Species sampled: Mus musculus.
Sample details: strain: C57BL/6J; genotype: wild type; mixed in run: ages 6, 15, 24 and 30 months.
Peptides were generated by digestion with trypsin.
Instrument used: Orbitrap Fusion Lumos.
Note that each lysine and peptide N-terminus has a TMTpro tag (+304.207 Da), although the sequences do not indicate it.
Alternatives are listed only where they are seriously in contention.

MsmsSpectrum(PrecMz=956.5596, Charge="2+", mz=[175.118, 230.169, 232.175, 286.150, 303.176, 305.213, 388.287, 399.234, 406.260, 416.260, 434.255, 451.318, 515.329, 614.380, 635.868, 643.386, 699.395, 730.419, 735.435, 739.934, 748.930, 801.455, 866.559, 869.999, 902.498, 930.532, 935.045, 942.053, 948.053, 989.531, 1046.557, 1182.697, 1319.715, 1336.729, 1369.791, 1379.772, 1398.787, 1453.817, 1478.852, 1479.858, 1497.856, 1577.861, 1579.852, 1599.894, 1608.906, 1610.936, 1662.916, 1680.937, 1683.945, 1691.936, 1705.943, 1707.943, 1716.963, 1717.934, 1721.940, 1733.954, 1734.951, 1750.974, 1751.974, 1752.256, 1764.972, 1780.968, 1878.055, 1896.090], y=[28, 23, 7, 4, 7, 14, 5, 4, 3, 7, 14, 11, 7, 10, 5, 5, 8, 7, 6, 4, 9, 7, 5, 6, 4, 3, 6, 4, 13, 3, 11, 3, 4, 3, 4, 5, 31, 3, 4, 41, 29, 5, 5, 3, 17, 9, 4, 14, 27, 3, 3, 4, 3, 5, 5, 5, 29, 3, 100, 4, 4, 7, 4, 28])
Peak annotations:
175.118 → y1 +R
303.176 → y2 +Q
416.260 → y3 +L
515.329 → y4 +V
643.386 → y5 +Q
730.419 → y6 +S
801.455 → y7 +A
902.498 → y8 +T
989.531 → y9 +S
1046.557 → y10 +G
1478.852 → y11 +K
739.934 → y11^2+
434.255 → b1 +E
866.559 → b2 +K
1182.697 → b6
699.395 → b8^2+ +SQ
748.930 → b9^2+ +V
286.150 → y2-17
399.234 → y3-17
1379.772 → b8-18
406.260 → a1
948.053 → precursor-17^2+
305.213 → tag ion
Match: EKGSTASQVLQR, confident, 99%
PTMs: only the fixed ones; Error: +0.6 ppm; Explained intensity: 26%; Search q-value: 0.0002; Protein match: Solute carrier family 25 member 3 (Slc25a3, Q8VEM8); Species: Mus musculus; Measured neutral mass: 1911.105 Da; Residues the ladder does not order: none